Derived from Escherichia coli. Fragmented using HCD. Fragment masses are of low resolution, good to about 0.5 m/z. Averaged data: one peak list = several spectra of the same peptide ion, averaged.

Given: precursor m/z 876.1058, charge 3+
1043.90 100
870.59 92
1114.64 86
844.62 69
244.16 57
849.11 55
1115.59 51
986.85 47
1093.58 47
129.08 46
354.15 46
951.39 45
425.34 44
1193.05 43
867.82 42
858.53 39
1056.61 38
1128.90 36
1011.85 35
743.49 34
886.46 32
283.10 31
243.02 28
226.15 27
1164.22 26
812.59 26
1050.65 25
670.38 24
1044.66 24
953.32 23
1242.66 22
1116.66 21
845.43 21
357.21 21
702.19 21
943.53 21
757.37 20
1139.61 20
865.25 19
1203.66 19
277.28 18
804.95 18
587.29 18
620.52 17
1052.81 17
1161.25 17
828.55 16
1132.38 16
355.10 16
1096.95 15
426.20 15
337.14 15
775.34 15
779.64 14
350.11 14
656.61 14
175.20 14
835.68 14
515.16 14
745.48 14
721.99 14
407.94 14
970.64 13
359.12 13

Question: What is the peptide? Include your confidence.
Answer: QNGAAVNAEDVDSLKPGDEIM(+15.99)VLPK
Reliability: 99%

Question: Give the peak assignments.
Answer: 1043.90 = y(19)^2; 1114.64 = y(10); 244.16 = y(2); 1115.59 = y(10) isotope; 986.85 = y(18)^2; 129.08 = y(1)-H2O; 354.15 = b(4)-NH3; 951.39 = y(17)^2; 1193.05 = y(23)^2; 1128.90 = y(21)^2; 886.46 = y(16)^2; 283.10 = b(3)-NH3; 243.02 = b(2); 226.15 = y(2)-H2O or b(2)-NH3; 1164.22 = y(22)^2; 953.32 = b(10)-NH3; 1242.66 = y(11); 357.21 = y(3); 943.53 = y(8)-NH3; 355.10 = b(4)-NH3 isotope; 779.64 = y(14)^2; 721.99 = y(13)^2

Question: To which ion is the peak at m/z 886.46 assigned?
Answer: For m/z 886.46, the assignment is y(16)^2: the last 16 residues (DVDSLKPGDEIMVLPK), charge 2+.

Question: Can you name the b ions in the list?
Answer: b2.

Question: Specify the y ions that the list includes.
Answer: y2, y3, y10, y11, y13, y14, y16, y17, y18, y19, y21, y22 and y23.